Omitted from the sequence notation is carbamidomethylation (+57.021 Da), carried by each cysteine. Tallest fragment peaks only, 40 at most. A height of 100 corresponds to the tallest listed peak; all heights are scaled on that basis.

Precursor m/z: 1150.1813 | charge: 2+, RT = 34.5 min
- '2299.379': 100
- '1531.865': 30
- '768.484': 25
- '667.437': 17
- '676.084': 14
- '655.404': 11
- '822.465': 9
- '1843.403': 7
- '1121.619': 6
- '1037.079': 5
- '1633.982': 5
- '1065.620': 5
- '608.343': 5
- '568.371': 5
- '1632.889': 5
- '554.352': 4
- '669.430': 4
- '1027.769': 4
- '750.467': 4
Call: ILLLDVTPLSLGIETLGGVFTK (probable)
Chemical formula: C108H183N23O31 | Matched intensity: 42% | Precursor neutral mass: 2298.348 Da | Specificity: one end was not made by the enzyme | Residues the ladder does not order: L3-D5, P8-L11, G12-E14, T15-L16, G17-K22
Annotated peaks:
- b5, 568.371
- y6, 608.343
- b6, 667.437
- b7-H2O, 750.467
- b7, 768.484
- y8, 822.465
- y20++, 1037.079
- y11, 1121.619
- y15, 1531.865
- y16, 1632.889

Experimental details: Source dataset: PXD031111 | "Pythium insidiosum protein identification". Species of origin: Pythium sp. PV So7. Sample conditions: strain: Pi-S; material: cell-free culture filtrate; medium: Sabouraud dextrose broth; time: 7 days; treatment: 25 °C (ambient temperature). Proteolytic enzyme: trypsin. Spectrometer: Bruker Daltonics micrOTOF series.